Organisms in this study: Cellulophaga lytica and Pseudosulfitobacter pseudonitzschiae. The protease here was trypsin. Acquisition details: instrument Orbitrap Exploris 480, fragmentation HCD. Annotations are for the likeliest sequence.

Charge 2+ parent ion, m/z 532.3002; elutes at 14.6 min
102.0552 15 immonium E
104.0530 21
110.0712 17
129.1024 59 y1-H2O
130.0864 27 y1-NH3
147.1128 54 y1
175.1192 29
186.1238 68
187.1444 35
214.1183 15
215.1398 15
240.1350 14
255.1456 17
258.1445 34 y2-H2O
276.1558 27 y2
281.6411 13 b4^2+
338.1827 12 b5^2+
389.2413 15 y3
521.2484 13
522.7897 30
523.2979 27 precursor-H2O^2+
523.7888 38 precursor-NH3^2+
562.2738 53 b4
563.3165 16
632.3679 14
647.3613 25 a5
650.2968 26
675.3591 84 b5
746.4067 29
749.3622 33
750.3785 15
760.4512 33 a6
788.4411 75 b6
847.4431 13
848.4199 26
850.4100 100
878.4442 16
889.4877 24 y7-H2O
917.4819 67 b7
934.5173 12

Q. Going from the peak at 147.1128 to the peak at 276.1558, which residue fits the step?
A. They sit 129.0430 apart, and that matches glutamate (E) (residue mass 129.0426).

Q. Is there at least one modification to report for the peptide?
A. No, none to report.

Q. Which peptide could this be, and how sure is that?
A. {"RYNQLLEK": "99%"}

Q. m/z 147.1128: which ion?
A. Identity of m/z 147.1128: y1 - the last residue (K), charge 1+.

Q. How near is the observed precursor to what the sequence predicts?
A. The theoretical value, m/z 532.2984, yields a relative error of +3.4 ppm.

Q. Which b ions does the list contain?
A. b4, b5, b6 and b7.

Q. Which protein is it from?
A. Histidinol-phosphate aminotransferase (hisC, F0RCP2, Cellulophaga lytica), residues 303 to 310.